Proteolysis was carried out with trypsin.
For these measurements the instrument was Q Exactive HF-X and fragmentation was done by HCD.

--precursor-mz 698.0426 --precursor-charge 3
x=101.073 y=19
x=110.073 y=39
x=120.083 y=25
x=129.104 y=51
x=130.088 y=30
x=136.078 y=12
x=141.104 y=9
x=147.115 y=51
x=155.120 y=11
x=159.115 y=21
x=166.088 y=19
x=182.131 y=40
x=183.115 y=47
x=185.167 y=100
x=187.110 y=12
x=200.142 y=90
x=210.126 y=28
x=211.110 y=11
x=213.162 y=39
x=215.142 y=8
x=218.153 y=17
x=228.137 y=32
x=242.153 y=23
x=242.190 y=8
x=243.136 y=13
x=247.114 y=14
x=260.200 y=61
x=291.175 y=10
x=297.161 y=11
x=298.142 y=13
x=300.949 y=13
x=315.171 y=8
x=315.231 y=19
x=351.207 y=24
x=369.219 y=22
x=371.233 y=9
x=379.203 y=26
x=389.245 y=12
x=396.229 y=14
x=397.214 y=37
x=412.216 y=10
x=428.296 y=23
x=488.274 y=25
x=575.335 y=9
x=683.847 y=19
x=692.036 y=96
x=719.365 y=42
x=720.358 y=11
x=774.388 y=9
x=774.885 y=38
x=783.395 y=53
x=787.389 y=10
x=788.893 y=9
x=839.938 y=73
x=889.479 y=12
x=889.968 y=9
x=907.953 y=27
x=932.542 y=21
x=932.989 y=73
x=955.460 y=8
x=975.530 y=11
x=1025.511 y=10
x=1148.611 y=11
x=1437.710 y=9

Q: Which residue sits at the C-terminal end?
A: K, lysine.

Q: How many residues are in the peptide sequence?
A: It contains 18 residues.

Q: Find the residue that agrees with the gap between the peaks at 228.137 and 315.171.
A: The step is 87.034; serine (S) has residue mass 87.032 and matches it.

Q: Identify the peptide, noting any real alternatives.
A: QVSVIQAFEDGREMIELK
Probability correct: 99%

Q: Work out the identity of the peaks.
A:
101.07,a1
120.08,Imm-F
129.10,y1-H2O
130.09,y1-NH3
147.12,y1
159.12,internal VS-CO
185.17,internal VI-CO
187.11,internal VS
200.14,a2
210.13,b2-H2O
211.11,b2-NH3
213.16,internal VI
215.14,internal IE-CO
228.14,b2
242.15,internal IQ
242.19,y2-H2O
243.14,internal IE
260.20,y2
297.16,b3-H2O
298.14,b3-NH3
315.17,b3
371.23,y3-H2O
389.25,y3
396.23,b4-H2O
397.21,b4-NH3
488.27,y8^2
683.85,y11^2
692.04,parent-H2O^3
719.37,y12^2
774.39,y13-H2O^2
774.89,y13-NH3^2
783.40,y13^2
839.94,y14^2
889.48,y15^2
907.95,b16-H2O^2
932.99,y16^2